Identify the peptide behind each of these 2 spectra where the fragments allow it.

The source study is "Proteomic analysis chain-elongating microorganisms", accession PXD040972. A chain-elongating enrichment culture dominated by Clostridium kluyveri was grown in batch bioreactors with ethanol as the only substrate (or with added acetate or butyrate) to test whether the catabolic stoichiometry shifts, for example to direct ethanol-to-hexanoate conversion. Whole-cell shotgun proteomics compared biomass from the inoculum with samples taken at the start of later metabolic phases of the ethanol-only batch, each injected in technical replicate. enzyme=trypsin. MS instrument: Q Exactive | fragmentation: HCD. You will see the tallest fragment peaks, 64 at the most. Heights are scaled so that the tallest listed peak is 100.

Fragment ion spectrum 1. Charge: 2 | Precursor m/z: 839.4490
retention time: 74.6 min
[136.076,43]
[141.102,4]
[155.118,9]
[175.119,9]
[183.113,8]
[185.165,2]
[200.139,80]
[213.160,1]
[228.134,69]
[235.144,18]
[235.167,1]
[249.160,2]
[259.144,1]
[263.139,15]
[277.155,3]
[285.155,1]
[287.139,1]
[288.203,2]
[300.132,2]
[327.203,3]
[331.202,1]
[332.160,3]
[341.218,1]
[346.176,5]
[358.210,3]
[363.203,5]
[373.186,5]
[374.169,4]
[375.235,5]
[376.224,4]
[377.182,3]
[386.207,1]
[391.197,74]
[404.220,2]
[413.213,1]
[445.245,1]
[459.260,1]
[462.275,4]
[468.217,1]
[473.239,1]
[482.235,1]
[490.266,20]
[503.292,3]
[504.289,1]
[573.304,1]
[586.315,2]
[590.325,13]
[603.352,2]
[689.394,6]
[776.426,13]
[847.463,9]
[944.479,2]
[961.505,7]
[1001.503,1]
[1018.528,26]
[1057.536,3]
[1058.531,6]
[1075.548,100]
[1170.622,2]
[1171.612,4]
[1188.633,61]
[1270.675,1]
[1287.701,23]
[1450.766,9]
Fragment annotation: 136.076 [imm Y] | 175.119 [y1] | 185.165 [VI-28 internal] | 200.139 [a2] | 213.160 [VI internal] | 228.134 [b2] | 235.144 [YV-28 internal] | 249.160 [IY-28 internal] | 263.139 [YV internal] | 277.155 [IY internal] | 288.203 [y2] | 300.132 [GGNA internal] | 327.203 [VIGG internal] | 358.210 [y3-17] | 363.203 [a3] | 373.186 [b3-18] | 374.169 [b3-17] | 375.235 [y3] | 376.224 [IYV internal] | 391.197 [b3] | 473.239 [b4-17] | 490.266 [b4] | 503.292 [y4] | 573.304 [y5-17] | 590.325 [y5] | 603.352 [b5] | 689.394 [y6] | 776.426 [y7] | 847.463 [y8] | 944.479 [y9-17] | 961.505 [y9] | 1001.503 [y10-17] | 1018.528 [y10] | 1057.536 [y11-18] | 1058.531 [y11-17] | 1075.548 [y11] | 1170.622 [y12-18] | 1171.612 [y12-17] | 1188.633 [y12] | 1270.675 [y13-17] | 1287.701 [y13] | 1450.766 [y14]
What it could be:
* NIYVIGGNASVSQSIR - 0.75

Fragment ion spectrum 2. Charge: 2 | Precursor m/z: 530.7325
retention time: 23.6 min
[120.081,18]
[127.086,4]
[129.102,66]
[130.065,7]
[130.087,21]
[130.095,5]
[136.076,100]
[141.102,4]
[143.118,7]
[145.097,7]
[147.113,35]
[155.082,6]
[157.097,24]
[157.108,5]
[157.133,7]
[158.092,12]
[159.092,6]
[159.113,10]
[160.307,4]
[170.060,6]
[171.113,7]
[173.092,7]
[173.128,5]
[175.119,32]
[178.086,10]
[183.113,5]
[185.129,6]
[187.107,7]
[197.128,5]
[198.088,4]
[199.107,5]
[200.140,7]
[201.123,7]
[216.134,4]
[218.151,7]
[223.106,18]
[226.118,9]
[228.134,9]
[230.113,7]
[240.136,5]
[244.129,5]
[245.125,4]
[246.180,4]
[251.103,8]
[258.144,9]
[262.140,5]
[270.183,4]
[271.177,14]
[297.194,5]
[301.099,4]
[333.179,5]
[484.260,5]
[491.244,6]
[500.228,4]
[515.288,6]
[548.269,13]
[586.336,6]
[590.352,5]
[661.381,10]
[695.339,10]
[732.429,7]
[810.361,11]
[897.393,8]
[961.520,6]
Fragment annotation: 120.081 [imm F] | 129.102 [y1-18] | 130.087 [y1-17] | 136.076 [imm Y] | 147.113 [y1] | 223.106 [a2] | 230.113 [SAA internal] | 244.129 [y2-18] | 251.103 [b2] | 262.140 [y2] | 333.179 [y3] | 491.244 [y5] | 548.269 [y6] | 695.339 [y7] | 810.361 [y8] | 897.393 [y9]
What it could be:
* YSDFGSAADK - 0.75